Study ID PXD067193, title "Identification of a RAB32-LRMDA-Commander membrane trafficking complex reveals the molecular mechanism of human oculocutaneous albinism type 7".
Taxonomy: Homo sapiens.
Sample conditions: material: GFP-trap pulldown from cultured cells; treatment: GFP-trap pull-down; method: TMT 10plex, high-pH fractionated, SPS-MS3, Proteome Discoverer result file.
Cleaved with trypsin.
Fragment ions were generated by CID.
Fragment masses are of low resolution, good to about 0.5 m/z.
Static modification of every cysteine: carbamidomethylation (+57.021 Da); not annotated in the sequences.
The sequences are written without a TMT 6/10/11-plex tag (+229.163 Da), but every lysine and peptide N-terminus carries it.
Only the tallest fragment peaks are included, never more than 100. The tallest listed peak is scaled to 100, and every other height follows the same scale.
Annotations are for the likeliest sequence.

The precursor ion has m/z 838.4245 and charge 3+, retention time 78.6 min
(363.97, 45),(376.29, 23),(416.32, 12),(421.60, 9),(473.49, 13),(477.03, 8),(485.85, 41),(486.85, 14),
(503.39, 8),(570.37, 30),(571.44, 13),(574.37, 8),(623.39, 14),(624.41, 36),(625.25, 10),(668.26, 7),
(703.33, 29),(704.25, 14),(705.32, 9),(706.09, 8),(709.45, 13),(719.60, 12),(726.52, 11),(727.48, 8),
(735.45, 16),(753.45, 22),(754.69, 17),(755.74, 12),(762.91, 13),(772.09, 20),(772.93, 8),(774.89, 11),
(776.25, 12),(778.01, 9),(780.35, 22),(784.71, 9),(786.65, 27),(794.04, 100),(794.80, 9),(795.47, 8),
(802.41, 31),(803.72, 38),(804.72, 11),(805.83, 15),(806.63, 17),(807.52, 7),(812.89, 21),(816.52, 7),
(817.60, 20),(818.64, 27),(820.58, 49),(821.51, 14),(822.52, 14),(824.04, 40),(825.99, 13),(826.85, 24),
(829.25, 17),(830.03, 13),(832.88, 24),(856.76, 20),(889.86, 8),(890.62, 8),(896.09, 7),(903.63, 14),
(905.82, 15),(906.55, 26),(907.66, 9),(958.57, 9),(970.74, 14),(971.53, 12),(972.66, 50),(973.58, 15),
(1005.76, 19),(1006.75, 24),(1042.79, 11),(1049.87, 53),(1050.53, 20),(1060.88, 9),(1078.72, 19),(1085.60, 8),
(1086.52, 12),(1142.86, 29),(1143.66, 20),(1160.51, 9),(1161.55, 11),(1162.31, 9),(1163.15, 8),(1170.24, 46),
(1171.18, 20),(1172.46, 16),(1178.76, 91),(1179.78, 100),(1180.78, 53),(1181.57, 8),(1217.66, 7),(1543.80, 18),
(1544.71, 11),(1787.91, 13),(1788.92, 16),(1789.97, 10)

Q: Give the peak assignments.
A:
y4^2: 363.97
y1: 376.29
b1: 416.32
y6^2: 485.85
b2: 503.39
y3: 570.37
y3 iso1: 571.44
b3: 574.37
y9^2: 668.26
b4: 703.33
b4 iso1: 704.25
y4-17: 709.45
y4: 726.52
b5: 802.41
y12^2: 805.83
y14^2: 905.82
y15^2: 970.74
b15^2: 972.66
y17^2: 1049.87
y7: 1085.60
y8: 1172.46
b12: 1543.80
b12 iso1: 1544.71
b14: 1787.91
b14 iso1: 1788.92

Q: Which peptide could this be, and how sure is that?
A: WSAEVTSSTYSDEDRPPK, confident

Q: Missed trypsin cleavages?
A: None were missed.